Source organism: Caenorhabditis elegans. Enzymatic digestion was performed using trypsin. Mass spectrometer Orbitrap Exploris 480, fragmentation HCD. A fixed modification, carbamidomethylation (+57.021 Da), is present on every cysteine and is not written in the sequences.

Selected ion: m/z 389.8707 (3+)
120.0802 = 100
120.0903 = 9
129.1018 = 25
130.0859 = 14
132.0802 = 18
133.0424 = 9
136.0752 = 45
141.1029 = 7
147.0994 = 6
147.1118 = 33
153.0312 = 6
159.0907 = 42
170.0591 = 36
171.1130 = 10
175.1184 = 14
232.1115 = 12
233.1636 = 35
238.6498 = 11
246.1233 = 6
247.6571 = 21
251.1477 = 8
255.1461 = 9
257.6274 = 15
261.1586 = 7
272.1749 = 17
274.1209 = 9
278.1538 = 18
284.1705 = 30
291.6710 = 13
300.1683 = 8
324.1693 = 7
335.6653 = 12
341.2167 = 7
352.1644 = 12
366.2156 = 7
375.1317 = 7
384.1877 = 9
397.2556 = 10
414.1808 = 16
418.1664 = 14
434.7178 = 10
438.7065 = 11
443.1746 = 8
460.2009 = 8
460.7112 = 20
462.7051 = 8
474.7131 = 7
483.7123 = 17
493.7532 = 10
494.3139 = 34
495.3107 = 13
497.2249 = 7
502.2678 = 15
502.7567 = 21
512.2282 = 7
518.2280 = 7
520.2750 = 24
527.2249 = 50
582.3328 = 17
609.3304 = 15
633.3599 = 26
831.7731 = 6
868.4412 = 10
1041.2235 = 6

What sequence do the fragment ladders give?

The uncharged mass of the precursor at m/z 389.8707 (3+) is 1166.590 Da.

y-ion series, C-terminus onward, starting at 19.018 (water plus a proton):
y1 147.1118: +128.0940 = K
y2 284.1705: +137.0587 = H
y3 397.2556: +113.0851 = L/I
y4 494.3139: +97.0583 = P
y5 609.3304: +115.0165 = D
y7 868.4412: +259.1108 = possibly C(+57.02) + V, or M + Q (order not shown)
From the final y ion to the full peptide (MH+): 299.16 = possibly L/I + W (order not shown)

We read the b series from the N-terminus, starting from a proton (1.007):
b2 300.1683: +299.1610 = possibly L/I + W (order not shown)
b3 460.2009: +160.0326 = C(+57.02)

b 460.2009 plus y 609.3304 differs from the neutral mass plus two protons by 99.07 = V

Partial sequence: [gap 299.1610]CVDPLHK. Any L could be I.

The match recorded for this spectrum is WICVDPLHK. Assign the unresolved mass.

WI accounts for the 299.1610 gap (calc. 299.163).
Total: 1166.591 Da calculated, 1166.590 Da from the precursor.

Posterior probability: 99%
Peaks accounted for:
147.1118  y1
284.1705  y2
397.2556  y3
494.3139  y4
247.6571  y4²⁺
609.3304  y5
868.4412  y7
434.7178  y7²⁺
300.1683  b2
460.2009  b3
129.1018  y1-H2O
130.0859  y1-NH3
272.1749  a2
384.1877  prec-NH3³⁺
375.1317  CVD internal
133.0424  immonium C(cam)
159.0907  immonium W